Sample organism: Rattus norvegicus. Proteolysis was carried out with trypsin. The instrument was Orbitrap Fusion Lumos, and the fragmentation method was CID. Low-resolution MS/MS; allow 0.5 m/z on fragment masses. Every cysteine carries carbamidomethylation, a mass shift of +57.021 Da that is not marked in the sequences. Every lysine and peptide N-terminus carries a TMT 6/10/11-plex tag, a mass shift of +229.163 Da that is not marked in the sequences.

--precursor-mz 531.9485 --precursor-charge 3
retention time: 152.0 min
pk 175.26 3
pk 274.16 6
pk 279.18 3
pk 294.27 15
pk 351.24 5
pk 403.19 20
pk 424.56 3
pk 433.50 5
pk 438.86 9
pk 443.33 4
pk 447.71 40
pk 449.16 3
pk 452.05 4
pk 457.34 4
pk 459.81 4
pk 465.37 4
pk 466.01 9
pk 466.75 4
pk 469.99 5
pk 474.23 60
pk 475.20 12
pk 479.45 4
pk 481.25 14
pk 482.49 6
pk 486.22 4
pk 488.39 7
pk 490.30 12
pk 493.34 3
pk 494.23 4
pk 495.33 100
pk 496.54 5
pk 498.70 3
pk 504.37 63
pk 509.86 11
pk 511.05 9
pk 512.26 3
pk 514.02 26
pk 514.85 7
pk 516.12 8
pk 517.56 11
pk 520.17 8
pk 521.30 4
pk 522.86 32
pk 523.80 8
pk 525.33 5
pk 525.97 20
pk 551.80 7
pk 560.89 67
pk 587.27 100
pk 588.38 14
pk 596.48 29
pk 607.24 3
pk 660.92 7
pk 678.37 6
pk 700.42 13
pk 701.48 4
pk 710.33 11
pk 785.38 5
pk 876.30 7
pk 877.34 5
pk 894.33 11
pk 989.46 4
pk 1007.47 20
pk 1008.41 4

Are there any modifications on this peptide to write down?
Yes. To be listed: oxidation on M4.

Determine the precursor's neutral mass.
It comes to 1592.824 Da, via (m/z − 1.00728) × 3.

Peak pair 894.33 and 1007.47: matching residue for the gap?
The observed gap, 113.14, agrees with the residue mass of leucine or isoleucine (L/I), 113.08.

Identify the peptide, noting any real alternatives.
SLDM(+15.99)DSIIAEVR 0.99

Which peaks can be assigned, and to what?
{"587.27": "y5", "495.33": "b7-H2O(2+)", "560.89": "b8(2+)", "504.37": "b7(2+)", "474.23": "y4", "447.71": "b6(2+)", "596.48": "b9(2+)", "403.19": "y3", "525.97": "parent-H2O(3+)", "1007.47": "b7", "294.27": "y5(2+)", "588.38": "y5 M+1", "700.42": "y6", "475.20": "y4 M+1", "710.33": "b11(2+)", "894.33": "b6", "438.86": "b6-H2O(2+)", "551.80": "b8-H2O(2+)", "660.92": "b10(2+)", "274.16": "y2", "525.33": "y9(2+)", "989.46": "b7-H2O", "1008.41": "b7 M+1", "701.48": "y6 M+1"}

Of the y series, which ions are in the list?
y2, y3, y4, y5, y6 and y9.